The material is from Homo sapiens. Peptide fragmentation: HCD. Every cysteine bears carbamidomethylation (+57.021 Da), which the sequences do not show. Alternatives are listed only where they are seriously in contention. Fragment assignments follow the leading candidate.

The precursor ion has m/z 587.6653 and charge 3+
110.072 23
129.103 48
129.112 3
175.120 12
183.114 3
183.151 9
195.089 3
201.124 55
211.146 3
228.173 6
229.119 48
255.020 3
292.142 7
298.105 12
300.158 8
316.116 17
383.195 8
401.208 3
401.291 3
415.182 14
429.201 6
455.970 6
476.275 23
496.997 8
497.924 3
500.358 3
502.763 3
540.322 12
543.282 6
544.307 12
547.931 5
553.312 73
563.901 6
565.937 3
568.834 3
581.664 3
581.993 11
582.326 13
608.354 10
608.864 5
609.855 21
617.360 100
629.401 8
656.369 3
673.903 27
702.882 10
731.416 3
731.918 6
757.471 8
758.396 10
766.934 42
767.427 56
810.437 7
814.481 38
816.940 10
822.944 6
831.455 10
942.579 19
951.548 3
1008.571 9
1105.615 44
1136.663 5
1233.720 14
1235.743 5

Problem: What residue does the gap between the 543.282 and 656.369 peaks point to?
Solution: Difference 113.087, in line with leucine or isoleucine (L/I) (residue mass 113.084).

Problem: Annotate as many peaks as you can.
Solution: 553.312 is y10²⁺, 1105.615 is y10, 814.481 is y7, 110.072 is immonium H, 476.275 is y8²⁺, 609.855 is y11²⁺, 316.116 is internal-EAD, 415.182 is internal-VEAD, 582.326 is prec-NH3³⁺ M+1, 544.307 is y10-H2O²⁺, 298.105 is internal-EAD-H2O, 175.120 is y1, 581.993 is prec-NH3³⁺, 702.882 is y13²⁺, 816.940 is y15²⁺, 758.396 is y14-H2O²⁺, 1008.571 is y9, 629.401 is y5, 757.471 is y6, 383.195 is internal-DIPG, 300.158 is internal-VEA, 292.142 is internal-PGH, 810.437 is b8, 543.282 is b5, 228.173 is b2, 429.201 is internal-EADI, 656.369 is b6, 500.358 is y4, 502.763 is b10²⁺, 951.548 is y8, 581.664 is prec-H2O³⁺, 401.291 is y3, 211.146 is b2-NH3

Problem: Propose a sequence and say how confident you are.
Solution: KVEADIPGHGQEVLIR (confidence 0.99)

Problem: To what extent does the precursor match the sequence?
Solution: m/z calculated: 587.6600. Resulting error: +9.1 ppm.